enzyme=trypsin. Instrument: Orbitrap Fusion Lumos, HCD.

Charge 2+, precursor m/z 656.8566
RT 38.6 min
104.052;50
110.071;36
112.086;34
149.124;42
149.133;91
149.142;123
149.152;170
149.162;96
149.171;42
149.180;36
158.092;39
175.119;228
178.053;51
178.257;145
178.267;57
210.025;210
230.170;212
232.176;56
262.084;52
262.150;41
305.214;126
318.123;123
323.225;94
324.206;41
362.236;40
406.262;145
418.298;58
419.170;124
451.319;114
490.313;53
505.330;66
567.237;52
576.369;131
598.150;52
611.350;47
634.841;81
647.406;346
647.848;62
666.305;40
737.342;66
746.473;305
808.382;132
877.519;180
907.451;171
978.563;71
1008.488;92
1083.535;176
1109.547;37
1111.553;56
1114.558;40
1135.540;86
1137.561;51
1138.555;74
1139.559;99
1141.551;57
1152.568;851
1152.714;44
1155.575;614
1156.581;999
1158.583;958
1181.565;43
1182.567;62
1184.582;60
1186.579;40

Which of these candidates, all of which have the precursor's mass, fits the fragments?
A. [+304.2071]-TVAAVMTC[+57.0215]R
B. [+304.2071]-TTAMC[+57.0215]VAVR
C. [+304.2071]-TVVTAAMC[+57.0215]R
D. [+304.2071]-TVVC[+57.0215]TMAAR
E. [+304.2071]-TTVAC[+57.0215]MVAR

[+304.2071]-TVAAVMTC[+57.0215]R, choice A. Matched b and y ions per candidate: 13 for A, 3 for B, 6 for C, 5 for D and 3 for E.

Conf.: 0.99
Peaks accounted for:
  104.052 imm(M)
  112.086 imm(R-17)
  158.092 y1-17
  175.119 y1
  305.214 intact tag
  318.123 y2-17
  406.262 b1
  419.170 y3-17
  505.330 b2
  567.237 y4
  576.369 b3
  647.406 b4
  647.848 p-18^2
  666.305 y5
  737.342 y6
  746.473 b5
  808.382 y7
  877.519 b6
  907.451 y8
  978.563 b7